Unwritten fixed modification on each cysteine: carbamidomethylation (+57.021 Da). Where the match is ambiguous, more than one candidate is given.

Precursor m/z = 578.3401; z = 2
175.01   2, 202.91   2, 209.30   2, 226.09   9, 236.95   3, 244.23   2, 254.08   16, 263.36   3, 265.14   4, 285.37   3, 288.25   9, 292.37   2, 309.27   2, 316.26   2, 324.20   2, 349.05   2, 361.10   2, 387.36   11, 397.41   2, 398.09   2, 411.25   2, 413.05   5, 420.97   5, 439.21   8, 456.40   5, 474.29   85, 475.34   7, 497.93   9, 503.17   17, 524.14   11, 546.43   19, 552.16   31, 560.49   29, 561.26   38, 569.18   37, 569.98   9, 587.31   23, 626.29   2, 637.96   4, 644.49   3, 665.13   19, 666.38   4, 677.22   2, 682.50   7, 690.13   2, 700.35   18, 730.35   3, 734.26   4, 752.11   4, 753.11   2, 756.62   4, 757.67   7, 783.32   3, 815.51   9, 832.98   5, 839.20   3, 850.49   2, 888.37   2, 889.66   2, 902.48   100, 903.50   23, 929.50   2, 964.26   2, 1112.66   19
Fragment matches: 175.01 [y1], 288.25 [y2], 387.36 [y3], 474.29 [y4], 587.31 [y5], 700.35 [y6], 815.51 [y7], 902.48 [y8], 254.08 [b2], 236.95 [b2-NH3], 324.20 [b3-NH3], 439.21 [b4-NH3], 552.16 [b5-NH3], 850.49 [b8-H2O], 226.09 [a2], 475.34 [y4 M+1], 903.50 [y8 M+1]
Peptide call: [+26.0157]-QVSDLISVLR
Probability correct: 85%
Calculated monoisotopic mass: 1154.6659 Da | Protein match: Probable ATP-dependent RNA helicase DDX5 (DDX5, P17844) | Protein's organism: Homo sapiens | Observed mass: 1154.666 Da | Residues whose order the peaks leave open: Q1-V2

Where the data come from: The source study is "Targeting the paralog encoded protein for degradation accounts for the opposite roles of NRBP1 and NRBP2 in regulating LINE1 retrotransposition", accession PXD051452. Sample origin: Homo sapiens. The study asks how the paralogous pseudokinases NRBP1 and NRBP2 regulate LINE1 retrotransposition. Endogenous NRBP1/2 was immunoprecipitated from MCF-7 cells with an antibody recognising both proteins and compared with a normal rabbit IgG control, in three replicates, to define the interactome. Recorded for this sample: strain: MCF-7; material: cells; extract: immunoprecipitate, in-gel trypsin digest. Cleaved with trypsin. MS2 resolution: low (0.5 m/z tolerance).